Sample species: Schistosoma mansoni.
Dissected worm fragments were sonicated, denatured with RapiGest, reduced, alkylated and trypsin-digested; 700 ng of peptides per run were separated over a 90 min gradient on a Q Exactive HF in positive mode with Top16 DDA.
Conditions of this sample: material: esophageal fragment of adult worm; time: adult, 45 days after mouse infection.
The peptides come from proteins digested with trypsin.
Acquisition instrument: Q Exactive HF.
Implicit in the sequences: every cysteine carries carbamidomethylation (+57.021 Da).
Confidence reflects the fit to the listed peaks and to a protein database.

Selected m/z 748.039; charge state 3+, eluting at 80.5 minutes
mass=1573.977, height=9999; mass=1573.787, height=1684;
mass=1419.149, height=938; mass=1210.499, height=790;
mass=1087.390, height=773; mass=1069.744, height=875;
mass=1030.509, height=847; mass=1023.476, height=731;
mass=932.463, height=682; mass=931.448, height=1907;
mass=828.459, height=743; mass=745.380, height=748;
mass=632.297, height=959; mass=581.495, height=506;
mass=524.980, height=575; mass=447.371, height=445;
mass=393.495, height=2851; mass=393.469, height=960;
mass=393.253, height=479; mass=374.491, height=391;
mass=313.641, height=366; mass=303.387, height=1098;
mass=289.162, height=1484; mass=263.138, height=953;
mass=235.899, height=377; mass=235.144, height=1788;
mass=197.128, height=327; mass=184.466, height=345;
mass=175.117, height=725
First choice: VYVPTVFENYVADIEVDNR
Certainty: 90%
PTMs: none | Monoisotopic mass: 2241.0954 Da | Intensity explained: 27% | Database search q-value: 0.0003 | Order not shown by the fragments: V1-Y2, V3-Y10, A12-D13, E15-D17
Ions assigned:
175.117: y1
235.144: a2
263.138: b2
289.162: y2
632.297: y5
745.380: y6
931.448: y8
1030.509: y9